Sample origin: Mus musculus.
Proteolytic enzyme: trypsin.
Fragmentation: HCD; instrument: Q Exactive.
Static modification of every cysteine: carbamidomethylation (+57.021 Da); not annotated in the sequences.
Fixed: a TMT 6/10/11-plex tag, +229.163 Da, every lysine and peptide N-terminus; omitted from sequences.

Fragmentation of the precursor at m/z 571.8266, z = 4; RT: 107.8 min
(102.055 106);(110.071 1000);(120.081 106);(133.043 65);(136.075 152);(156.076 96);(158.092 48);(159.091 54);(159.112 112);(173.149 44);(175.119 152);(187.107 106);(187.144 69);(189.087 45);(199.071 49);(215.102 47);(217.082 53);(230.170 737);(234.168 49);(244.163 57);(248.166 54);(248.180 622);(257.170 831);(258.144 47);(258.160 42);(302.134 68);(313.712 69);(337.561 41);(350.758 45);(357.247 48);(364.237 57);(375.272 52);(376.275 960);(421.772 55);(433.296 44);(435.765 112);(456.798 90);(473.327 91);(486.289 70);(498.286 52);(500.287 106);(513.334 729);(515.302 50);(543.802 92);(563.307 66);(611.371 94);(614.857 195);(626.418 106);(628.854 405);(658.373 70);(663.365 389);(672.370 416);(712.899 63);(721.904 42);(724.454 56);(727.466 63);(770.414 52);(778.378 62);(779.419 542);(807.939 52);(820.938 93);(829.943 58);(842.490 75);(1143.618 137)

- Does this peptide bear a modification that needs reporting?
  No, nothing to report.

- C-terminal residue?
  K, that is, lysine.

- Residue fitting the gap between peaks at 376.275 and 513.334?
  Gap of 137.059 observed, consistent with residue mass 137.059 for histidine (H).

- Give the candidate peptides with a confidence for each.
  RELLEESGLSVDTLHK
Match confidence: 99%
Next best: none

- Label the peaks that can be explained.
  102.055 immonium E | 110.071 immonium H | 159.112 internal-SV-CO | 187.107 internal-SV | 189.087 internal-ES-CO | 199.071 internal-ES-H2O | 215.102 internal-VD | 217.082 internal-ES | 230.170 tag ion | 257.170 y2^2 | 258.144 internal-SGL | 258.160 b2^2 | 302.134 internal-SVD | 313.712 y3^2 | 364.237 y4^2 | 376.275 y1 | 435.765 b5^2 | 498.286 b2-NH3 | 500.287 b6^2 | 513.334 y2 | 543.802 b7^2 | 563.307 b8-H2O^2 | 611.371 b3-NH3 | 626.418 y3 | 628.854 b9^2 | 663.365 b10-H2O^2 | 672.370 b10^2 | 712.899 b11-H2O^2 | 721.904 b11^2 | 724.454 b4-NH3 | 727.466 y4 | 770.414 b12-H2O^2 | 779.419 b12^2 | 820.938 b13-H2O^2 | 829.943 b13^2 | 842.490 y5 | 1143.618 b8